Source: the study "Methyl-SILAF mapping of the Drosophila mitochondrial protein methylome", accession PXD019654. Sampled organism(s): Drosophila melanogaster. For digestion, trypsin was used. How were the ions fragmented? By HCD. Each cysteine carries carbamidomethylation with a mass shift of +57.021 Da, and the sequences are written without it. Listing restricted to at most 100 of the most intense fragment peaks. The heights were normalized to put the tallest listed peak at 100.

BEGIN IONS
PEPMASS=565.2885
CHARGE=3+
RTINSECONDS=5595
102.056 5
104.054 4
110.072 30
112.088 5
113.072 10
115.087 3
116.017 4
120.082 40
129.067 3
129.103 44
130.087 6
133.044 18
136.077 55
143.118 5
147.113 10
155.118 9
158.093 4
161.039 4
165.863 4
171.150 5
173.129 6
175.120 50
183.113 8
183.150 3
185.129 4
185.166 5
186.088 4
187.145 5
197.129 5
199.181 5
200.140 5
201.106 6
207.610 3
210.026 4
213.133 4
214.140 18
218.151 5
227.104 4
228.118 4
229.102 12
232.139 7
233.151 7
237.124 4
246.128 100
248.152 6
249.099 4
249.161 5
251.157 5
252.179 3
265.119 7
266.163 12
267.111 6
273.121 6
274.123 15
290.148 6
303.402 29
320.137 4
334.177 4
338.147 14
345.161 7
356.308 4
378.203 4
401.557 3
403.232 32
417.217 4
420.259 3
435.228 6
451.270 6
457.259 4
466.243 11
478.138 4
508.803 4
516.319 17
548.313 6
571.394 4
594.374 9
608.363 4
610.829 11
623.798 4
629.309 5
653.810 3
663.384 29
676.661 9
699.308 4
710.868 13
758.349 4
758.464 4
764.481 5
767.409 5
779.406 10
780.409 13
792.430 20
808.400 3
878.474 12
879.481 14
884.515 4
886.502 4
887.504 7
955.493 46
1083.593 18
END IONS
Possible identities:
- CLAEHKYEFILDR [99%]
Modified residues: only the fixed ones
Formula: C76H116N20O22S
Bonds covered: 12 of 12
Measured neutral mass: 1692.844 Da
Residues the ladder does not order: none
Interpreted peaks: Imm-E 102.06; Imm-H 110.07; Imm-R-NH3 112.09; Imm-F 120.08; a1+ 133.04; Imm-Y 136.08; y1-NH3+ 158.09; y1+ 175.12; internal LA 185.13; a2+ 246.13; internal EH-H2O 249.10; internal HK 266.16; internal EH 267.11; y2-NH3+ 273.12; b2+ 274.12; y2+ 290.15; internal AEH-H2O 320.14; internal AEH 338.15; b3+ 345.16; y3+ 403.23; internal AEHK 466.24; y4+ 516.32; y9++ 610.83; y5+ 663.38; y11++ 710.87; y12++ 767.41; y6+ 792.43; y7+ 955.49; y8+ 1083.59